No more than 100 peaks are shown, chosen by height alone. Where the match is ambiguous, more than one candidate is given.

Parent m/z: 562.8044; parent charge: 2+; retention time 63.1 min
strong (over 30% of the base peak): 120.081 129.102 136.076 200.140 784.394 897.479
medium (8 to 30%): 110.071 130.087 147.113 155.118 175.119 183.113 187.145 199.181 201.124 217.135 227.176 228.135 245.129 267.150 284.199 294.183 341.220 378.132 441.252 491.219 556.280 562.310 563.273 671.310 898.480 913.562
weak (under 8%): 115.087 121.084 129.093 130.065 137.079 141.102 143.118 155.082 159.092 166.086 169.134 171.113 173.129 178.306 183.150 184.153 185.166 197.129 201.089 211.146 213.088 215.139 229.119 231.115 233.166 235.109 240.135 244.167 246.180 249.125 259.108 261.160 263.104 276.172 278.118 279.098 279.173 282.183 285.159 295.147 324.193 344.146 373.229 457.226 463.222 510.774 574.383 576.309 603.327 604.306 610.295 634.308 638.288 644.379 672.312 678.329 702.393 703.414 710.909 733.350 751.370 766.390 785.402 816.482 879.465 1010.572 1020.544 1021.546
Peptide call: NLLLDDFFK
Probability: 0.99
Mods: none
Error: +2.6 ppm
Share of listed intensity explained: 58%
Backbone bonds with an ion: 8 of 8
Matched peaks: immonium F = 120.081 | immonium F iso1 = 121.084 | y1-H2O = 129.102 | y1-NH3 = 130.087 | y1 = 147.113 | int. LL-CO = 199.181 | a2 = 200.140 | int. LD-CO = 201.124 | int. LL = 227.176 | b2 = 228.135 | int. LD = 229.119 | int. DF-CO = 235.109 | int. DF = 263.104 | int. FF-CO = 267.150 | y2-H2O = 276.172 | y2 = 294.183 | int. FF = 295.147 | b3-NH3 = 324.193 | b3 = 341.220 | int. LDD = 344.146 | int. DDF = 378.132 | y3 = 441.252 | int. LDDF = 491.219 | y4 = 556.280 | y5 = 671.310 | y5 iso1 = 672.312 | y6-H2O = 766.390 | y6 = 784.394 | y6 iso1 = 785.402 | y7-H2O = 879.465 | y7 = 897.479 | y7 iso1 = 898.480 | y8 = 1010.572

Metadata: Conditions of this sample: organism: Pseudodiploria strigosa; material: coral nubbin (tissue with skeleton). The peptides come from proteins digested with trypsin. Source instrument: Orbitrap Fusion Lumos.